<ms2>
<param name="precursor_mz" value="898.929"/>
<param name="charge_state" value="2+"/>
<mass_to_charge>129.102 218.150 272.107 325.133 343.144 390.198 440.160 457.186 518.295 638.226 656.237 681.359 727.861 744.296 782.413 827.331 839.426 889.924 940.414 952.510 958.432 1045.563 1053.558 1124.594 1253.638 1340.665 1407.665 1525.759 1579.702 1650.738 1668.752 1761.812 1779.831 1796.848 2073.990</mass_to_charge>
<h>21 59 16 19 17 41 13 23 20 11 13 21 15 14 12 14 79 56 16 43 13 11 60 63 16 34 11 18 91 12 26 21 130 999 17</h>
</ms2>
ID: C[Pyro-carbamidomethyl]KANSEATLGTYKGDAK (more likely than not)
Observed mass: 1795.843 Da
Assignments: y1-H2O at 129.10 | y2 at 218.15 | b2 at 272.11 | b3-H2O at 325.13 | b3 at 343.14 | y4 at 390.20 | b4-NH3 at 440.16 | b4 at 457.19 | y5 at 518.30 | b6-NH3 at 656.24 | y6 at 681.36 | y14++ at 727.86 | b7 at 744.30 | y7 at 782.41 | b8-H2O at 827.33 | y8 at 839.43 | prec-H2O++ at 889.92 | b9-H2O at 940.41 | y9 at 952.51 | b9 at 958.43 | y10 at 1053.56 | y11 at 1124.59 | y12 at 1253.64 | y13 at 1340.67 | b13 at 1407.67 | y15 at 1525.76 | b15 at 1579.70 | b16 at 1650.74 | prec at 1796.85

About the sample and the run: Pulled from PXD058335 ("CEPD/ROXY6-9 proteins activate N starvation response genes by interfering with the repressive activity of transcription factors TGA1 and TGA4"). The sample is from Arabidopsis thaliana. Sample details: strain: Col-0; material: root; treatment: biotin 150 µM, 1 h; extract: streptavidin pull-down of biotinylated proteins. Proteolytic enzyme: trypsin. Recorded on Q Exactive HF. Where isotope peaks gave a fragment's charge, it was converted to its singly charged m/z.